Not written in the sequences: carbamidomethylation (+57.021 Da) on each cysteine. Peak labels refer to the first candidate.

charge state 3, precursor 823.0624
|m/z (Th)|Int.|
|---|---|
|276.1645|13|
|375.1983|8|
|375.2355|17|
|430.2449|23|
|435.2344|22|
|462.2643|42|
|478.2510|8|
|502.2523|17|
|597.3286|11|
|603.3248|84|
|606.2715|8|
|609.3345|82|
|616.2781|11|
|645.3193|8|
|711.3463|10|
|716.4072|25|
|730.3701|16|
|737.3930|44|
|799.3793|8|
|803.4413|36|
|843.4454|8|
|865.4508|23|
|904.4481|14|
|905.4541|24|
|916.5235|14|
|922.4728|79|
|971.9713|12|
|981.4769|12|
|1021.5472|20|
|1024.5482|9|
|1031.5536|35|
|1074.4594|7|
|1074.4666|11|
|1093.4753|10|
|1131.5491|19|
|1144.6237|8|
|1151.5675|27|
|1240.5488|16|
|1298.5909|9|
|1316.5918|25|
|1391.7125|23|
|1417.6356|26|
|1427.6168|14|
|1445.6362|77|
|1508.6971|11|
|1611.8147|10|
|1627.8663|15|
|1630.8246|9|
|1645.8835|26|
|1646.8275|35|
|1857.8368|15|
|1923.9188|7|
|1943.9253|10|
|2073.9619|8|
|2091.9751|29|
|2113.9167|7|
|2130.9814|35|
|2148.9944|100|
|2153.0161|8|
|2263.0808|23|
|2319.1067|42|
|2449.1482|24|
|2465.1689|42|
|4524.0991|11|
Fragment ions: 276.1645 (y2), 375.2355 (y3), 462.2643 (y4), 609.3345 (y5), 737.3930 (y6), 865.4508 (y7), 922.4728 (y8), 1021.5472 (y9), 1630.8246 (y14), 2148.9944 (y19), 1131.5491 (y20^2), 2319.1067 (y21), 375.1983 (b4), 1074.4666 (b10), 1316.5918 (b12), 1445.6362 (b13), 1857.8368 (b17), 904.4481 (y8-18), 905.4541 (y8-17), 1943.9253 (y17-17), 971.9713 (y17-18^2), 2130.9814 (y19-18), 1298.5909 (b12-18), 1427.6168 (b13-18), 1417.6356 (a13)
Ranking: {"FGIGMNTDHTLEEVGQQFSVTR via the M+1 peak": "90%"}
Calculated mass: 2465.1645 Da | Neutral mass: 2466.165 Da (M+1 peak) | Order not shown by the fragments: M5-D8, H9-T10, L11-E12, T21-R22
Further peaks fit a co-eluting peptide: LASETLDLSLPAPYR/2 at m/z 823.44, with 435.2344 (y3), 502.2523 (b5), 603.3248 (y5), 716.4072 (y6), 803.4413 (y7), 843.4454 (b8), 916.5235 (y8), 1031.5536 (y9)

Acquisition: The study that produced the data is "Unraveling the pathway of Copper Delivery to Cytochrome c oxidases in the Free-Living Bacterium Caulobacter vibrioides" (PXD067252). Species sampled: Caulobacter vibrioides NA1000. Sample conditions: strain: NA1000; material: whole cells. Proteolytic enzyme: trypsin. These spectra were measured on timsTOF Pro.